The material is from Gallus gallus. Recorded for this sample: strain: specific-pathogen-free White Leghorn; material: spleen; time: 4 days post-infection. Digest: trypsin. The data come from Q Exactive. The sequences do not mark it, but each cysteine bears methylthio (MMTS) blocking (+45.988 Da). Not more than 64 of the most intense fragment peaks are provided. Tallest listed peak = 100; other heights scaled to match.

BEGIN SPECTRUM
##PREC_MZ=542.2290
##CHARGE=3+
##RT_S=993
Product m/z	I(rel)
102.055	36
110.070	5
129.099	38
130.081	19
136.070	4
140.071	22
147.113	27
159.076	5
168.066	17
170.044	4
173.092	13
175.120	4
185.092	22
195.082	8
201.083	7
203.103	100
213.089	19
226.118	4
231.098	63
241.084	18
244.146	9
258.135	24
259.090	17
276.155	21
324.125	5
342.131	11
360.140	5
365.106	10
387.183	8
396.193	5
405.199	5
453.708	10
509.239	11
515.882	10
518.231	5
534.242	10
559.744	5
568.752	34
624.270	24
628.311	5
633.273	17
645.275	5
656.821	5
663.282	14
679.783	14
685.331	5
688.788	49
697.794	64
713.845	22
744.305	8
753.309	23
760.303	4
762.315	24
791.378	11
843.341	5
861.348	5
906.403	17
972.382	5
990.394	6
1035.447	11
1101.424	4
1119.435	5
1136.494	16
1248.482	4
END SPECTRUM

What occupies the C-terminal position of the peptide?
That is lysine (K).

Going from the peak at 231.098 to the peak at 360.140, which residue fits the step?
With a residue mass of 129.043, glutamate (E) matches the gap of 129.042.

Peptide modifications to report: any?
Negative.

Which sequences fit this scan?
TEEETEDKEEEEK
Match probability: 99%

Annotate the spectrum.
| m/z | ion |
|---|---|
| 203.103 | y3++ |
| 697.794 | y11++ |
| 231.098 | b2 |
| 688.788 | y11-H2O++ |
| 102.055 | E immonium |
| 568.752 | y9++ |
| 147.113 | y1 |
| 762.315 | y12++ |
| 624.270 | y10-H2O++ |
| 753.309 | y12-H2O++ |
| 276.155 | y2 |
| 213.089 | b2-H2O |
| 633.273 | y10++ |
| 906.403 | y7 |
| 1136.494 | y9 |
| 663.282 | y5 |
| 1035.447 | y8 |
| 791.378 | y6 |
| 342.131 | b3-H2O |
| 453.708 | y7++ |
| 534.242 | y4 |
| 405.199 | y3 |
| 518.231 | y8++ |
| 360.140 | b3 |
| 396.193 | y6++ |
| 559.744 | y9-H2O++ |
| 645.275 | y5-H2O |

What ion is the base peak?
At m/z 203.103: y3++, corresponding to the last 3 residues (EEK), charge 2+.